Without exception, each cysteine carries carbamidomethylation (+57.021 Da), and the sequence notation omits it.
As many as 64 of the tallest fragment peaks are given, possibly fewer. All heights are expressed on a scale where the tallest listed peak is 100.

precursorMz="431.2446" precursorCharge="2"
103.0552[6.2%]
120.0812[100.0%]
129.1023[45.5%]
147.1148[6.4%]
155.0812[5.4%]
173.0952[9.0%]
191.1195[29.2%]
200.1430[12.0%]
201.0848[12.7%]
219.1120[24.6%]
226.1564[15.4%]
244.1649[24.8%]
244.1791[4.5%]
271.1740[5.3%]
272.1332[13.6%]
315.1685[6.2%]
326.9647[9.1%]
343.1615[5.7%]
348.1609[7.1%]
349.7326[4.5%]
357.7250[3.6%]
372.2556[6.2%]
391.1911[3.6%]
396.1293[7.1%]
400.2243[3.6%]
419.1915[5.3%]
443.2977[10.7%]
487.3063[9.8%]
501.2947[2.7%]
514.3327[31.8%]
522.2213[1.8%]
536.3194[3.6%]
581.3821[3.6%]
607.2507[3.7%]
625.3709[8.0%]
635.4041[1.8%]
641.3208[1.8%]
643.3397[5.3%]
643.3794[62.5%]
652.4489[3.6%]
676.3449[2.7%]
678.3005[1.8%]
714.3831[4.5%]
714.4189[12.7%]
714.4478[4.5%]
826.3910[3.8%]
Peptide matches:
* FAEAAKPK [almost certain]
Calculated mass: 860.4756 Da | Precursor mass error: -1.1 ppm | Share of listed intensity explained: 79% | Backbone bonds with an ion: 7 of 7 | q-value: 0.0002 | Observed mass: 860.475 Da
Ion assignments: 120.0812 immonium F | 129.1023 y(1)-H2O | 147.1148 y(1) | 173.0952 internal-AE-CO | 191.1195 a(2) | 200.1430 internal-AK | 201.0848 internal-AE | 219.1120 b(2) | 226.1564 y(2)-H2O | 244.1649 y(2) | 271.1740 internal-AAK | 343.1615 internal-AEAA | 348.1609 b(3) | 372.2556 y(3) | 391.1911 a(4) | 400.2243 internal-EAAK | 419.1915 b(4) | 443.2977 y(4) | 514.3327 y(5) | 625.3709 y(6)-H2O | 643.3794 y(6) | 714.4189 y(7)

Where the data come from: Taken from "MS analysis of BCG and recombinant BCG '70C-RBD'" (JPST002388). Conditions of this sample: organism: Mycobacterium bovis BCG; medium: Sauton medium; extract: SDS-PAGE gel band, in-gel trypsin digest. The protease used was trypsin. MS/MS acquired on TripleTOF 5600.